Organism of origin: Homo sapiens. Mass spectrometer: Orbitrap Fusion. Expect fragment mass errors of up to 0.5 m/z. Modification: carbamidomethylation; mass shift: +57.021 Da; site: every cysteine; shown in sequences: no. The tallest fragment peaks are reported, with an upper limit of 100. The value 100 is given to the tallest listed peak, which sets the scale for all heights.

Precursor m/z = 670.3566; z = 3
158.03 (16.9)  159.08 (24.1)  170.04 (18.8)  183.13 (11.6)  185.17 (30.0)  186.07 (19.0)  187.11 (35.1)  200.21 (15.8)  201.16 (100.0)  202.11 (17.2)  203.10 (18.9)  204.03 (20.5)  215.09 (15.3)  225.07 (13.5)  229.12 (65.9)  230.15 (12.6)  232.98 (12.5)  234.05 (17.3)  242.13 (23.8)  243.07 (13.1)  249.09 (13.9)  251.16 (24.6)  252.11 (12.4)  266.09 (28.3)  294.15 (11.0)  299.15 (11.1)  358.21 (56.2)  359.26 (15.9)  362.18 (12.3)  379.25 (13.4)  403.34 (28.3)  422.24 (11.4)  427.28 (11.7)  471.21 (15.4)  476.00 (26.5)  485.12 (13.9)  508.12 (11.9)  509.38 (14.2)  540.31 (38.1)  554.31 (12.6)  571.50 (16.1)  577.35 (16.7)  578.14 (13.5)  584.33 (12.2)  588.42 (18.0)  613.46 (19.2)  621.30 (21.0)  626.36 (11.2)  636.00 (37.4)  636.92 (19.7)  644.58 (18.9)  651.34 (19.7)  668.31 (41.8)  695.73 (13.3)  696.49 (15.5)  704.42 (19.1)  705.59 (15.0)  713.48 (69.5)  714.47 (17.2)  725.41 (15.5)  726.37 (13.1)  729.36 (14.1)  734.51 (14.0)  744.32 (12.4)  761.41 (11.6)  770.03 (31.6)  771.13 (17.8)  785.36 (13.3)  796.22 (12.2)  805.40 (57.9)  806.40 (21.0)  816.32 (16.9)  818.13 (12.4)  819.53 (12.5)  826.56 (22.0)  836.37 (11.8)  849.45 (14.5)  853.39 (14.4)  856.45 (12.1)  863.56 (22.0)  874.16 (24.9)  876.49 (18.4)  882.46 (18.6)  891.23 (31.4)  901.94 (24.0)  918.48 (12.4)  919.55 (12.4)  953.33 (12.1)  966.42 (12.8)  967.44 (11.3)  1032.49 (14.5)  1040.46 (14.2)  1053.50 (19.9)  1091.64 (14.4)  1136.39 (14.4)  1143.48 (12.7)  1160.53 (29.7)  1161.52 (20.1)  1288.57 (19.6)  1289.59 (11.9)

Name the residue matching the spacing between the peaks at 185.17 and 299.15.
Gap 113.98: asparagine (N), residue mass 114.04.

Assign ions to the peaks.
185.17 y1 +R(+10); 299.15 y2 +N; 427.28 y3 +Q; 540.31 y4 +L; 668.31 y5 +Q; 805.40 y6 +H; 403.34 y6 2+; 918.48 y7 +I; 1032.49 y8 +N; 1160.53 y9 +Q; 1288.57 y10 +Q; 713.48 y11 2+ +H; 770.03 y12 2+ +L; 826.56 y13 2+ +I; 891.23 y14 2+ +E; 229.12 b2 +DL; 358.21 b3 +E; 471.21 b4 +I; 584.33 b5 +L; 849.45 b7 +HQ; 1091.64 b9 +QN; 651.34 y5-NH3; 201.16 a2; 359.26 b3 isotope; 806.40 y6 isotope; 1161.52 y9 isotope; 1289.59 y10 isotope

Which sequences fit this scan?
DLEILHQQNIHQLQNR(+10) (prob. 0.99)

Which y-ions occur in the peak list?
y1, y2, y3, y4, y5, y6, y7, y8, y9, y10, y11, y12, y13 and y14.

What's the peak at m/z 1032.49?
At m/z 1032.49 the ion is y8, which denotes the last 8 residues (NIHQLQNR), charge 1+.

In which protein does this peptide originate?
Spindle assembly abnormal protein 6 homolog (SASS6, Q6UVJ0), residues 238 to 253.